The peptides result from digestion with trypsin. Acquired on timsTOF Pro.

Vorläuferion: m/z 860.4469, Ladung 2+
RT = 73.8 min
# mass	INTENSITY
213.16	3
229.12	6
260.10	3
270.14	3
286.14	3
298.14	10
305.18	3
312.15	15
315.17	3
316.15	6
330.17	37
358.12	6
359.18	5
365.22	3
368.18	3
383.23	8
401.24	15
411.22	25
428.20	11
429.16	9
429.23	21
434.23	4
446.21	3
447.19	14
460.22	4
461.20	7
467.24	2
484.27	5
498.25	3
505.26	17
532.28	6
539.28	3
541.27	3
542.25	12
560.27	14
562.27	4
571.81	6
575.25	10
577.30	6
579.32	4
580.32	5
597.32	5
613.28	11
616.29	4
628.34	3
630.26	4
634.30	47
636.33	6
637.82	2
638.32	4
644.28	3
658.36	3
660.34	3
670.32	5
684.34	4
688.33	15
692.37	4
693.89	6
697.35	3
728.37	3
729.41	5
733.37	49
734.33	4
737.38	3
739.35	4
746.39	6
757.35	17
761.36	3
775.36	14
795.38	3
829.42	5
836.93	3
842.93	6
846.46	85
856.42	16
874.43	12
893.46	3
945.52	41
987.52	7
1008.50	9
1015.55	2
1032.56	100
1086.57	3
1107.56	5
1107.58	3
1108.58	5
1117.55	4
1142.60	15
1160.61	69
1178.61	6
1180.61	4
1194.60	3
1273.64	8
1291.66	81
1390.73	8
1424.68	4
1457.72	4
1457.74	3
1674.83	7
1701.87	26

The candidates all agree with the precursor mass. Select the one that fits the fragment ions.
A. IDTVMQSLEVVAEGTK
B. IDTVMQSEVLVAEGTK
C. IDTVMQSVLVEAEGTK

Answer C: IDTVMQSVLVEAEGTK.

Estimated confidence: 99%
Identified fragments: internal VL = 213.16, b2 = 229.12, internal MQ = 260.10, internal DTV-H2O = 298.14, y3 = 305.18, b3-H2O = 312.15, internal QSV = 315.17, internal DTV = 316.15, b3 = 330.17, a4 = 401.24, b4-H2O = 411.22, b4 = 429.23, y4 = 434.23, internal VMQS = 446.21, internal DTVM = 447.19, internal TVMQ = 460.22, y5 = 505.26, a5 = 532.28, b5 = 560.27, y11-H2O++ = 571.81, y6-H2O = 616.29, y6 = 634.30, y12-NH3++ = 637.82, a6 = 660.34, b6-H2O = 670.32, b6 = 688.33, y7 = 733.37, y14-H2O++ = 737.38, y14++ = 746.39, b7-H2O = 757.35, b7 = 775.36, y15-NH3++ = 795.38, y8-NH3 = 829.42, y8 = 846.46, b8-H2O = 856.42, b8 = 874.43, y9 = 945.52, b9 = 987.52, y10 = 1032.56, b10 = 1086.57, y11-H2O = 1142.60, y11 = 1160.61, y12-H2O = 1273.64, y12 = 1291.66, y13 = 1390.73